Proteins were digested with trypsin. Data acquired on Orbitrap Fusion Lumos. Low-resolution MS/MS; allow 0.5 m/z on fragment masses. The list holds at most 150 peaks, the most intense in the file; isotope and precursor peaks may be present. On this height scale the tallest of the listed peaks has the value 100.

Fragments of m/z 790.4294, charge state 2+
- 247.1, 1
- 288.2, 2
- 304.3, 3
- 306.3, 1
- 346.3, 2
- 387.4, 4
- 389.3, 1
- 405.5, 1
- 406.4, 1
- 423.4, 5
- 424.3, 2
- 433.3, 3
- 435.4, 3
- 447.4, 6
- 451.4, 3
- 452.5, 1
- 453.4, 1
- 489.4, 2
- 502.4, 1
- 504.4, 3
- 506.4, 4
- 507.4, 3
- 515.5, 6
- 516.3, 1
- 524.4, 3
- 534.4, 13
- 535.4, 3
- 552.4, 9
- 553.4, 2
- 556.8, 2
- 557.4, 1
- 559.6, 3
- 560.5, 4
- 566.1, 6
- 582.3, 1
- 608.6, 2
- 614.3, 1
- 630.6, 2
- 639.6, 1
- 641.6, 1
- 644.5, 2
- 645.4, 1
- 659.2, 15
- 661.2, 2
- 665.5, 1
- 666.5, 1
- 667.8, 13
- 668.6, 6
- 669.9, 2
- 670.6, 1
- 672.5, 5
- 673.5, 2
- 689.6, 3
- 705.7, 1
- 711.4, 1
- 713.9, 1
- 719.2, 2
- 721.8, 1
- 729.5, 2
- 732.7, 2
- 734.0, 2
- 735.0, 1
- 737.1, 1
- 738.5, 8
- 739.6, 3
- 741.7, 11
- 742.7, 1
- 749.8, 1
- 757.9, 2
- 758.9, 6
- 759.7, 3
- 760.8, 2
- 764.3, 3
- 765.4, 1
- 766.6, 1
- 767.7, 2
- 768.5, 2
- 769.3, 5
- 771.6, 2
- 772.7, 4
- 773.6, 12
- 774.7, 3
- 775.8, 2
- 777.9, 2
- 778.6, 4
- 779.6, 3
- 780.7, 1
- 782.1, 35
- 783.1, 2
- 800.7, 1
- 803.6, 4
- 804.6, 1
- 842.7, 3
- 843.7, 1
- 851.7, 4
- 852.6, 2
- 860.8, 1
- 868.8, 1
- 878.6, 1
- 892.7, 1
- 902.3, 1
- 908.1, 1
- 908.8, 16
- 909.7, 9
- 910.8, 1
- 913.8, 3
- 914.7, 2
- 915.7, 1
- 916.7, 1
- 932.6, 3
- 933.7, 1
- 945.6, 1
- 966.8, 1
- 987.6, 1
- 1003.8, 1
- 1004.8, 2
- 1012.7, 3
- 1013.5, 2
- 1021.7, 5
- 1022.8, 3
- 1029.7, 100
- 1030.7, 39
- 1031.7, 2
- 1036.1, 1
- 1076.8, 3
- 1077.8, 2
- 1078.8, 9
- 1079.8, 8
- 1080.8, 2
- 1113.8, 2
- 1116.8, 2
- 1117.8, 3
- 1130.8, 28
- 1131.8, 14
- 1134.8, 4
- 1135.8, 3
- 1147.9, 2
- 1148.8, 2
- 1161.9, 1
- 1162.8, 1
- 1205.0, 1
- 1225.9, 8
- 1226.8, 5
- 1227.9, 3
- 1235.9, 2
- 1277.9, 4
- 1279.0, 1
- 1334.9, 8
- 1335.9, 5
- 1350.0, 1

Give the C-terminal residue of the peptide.
The residue is lysine (K).

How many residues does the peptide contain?
Length: 16 residues.

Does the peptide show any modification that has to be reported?
Yes (oxidation on M5).

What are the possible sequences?
* IGAIM[+15.9949]GLGLAYAGTQK | very high

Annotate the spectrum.
504.4 [y5], 559.6 [b6], 667.8 [y6], 672.5 [b7], 673.5 [b7 isotope], 729.5 [b8], 738.5 [y7], 739.6 [y7 isotope], 842.7 [b9], 843.7 [b9 isotope], 851.7 [y8], 852.6 [y8 isotope], 908.8 [y9], 909.7 [y9 isotope], 913.8 [b10], 914.7 [b10 isotope], 1021.7 [y10], 1022.8 [y10 isotope], 1076.8 [b11], 1078.8 [y11], 1079.8 [y11 isotope], 1130.8 [b12-NH3], 1131.8 [b12-NH3 isotope], 1225.9 [y12], 1226.8 [y12 isotope]

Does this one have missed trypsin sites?
There are none.

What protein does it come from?
26S proteasome non-ATPase regulatory subunit 2 homolog (SELMODRAFT_228162, D8RPE1), residues 478 to 493 (not unique: other genes encoding it, 1).

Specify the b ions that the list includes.
b6, b7, b8, b9, b10 and b11.